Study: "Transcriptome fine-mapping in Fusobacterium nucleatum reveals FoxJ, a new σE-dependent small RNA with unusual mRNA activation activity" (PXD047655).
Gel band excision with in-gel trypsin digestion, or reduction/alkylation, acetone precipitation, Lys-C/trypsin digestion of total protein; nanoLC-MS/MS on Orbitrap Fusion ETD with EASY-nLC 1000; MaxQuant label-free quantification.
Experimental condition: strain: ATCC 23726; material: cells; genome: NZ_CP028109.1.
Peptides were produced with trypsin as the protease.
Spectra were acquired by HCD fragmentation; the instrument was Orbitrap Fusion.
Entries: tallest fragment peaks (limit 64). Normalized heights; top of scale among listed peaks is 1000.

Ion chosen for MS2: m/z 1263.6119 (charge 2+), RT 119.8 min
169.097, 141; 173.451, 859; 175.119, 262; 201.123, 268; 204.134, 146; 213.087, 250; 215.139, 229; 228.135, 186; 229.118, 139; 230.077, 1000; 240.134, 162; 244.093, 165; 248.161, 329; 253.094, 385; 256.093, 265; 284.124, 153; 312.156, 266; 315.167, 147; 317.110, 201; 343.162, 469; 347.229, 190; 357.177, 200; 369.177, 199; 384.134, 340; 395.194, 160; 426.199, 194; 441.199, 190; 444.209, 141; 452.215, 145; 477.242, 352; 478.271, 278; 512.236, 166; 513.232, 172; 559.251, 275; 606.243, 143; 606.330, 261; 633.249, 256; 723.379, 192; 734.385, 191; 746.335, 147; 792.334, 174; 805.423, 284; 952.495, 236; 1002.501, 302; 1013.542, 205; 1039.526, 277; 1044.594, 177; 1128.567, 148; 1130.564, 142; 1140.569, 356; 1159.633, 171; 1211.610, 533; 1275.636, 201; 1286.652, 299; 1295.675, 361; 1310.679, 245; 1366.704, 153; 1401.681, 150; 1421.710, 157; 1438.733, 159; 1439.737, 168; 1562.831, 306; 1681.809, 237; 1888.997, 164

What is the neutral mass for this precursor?
Applying (m/z − 1.00728) × 2 yields 2525.209 Da.

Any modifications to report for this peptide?
No modifications to list.

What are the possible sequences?
1. DNITSGASNDIQVATSFAQQMVTK: very high, 99%

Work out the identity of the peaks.
y2 at 248.161, y3 at 347.229, y4 at 478.271, y5 at 606.330, y6 at 734.385, y7 at 805.423, y8 at 952.495, y9 at 1039.526, y10 at 1140.569, y11 at 1211.610, y12 at 1310.679, y13 at 1438.733, b2 at 230.077, b3 at 343.162, b4 at 444.209, b8 at 746.335, y13-17 at 1421.710, b4-18 at 426.199, b5-18 at 513.232, a3 at 315.167, internal SND at 317.110, internal DIQ at 357.177, y13 13C at 1439.737

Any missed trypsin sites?
No site was missed.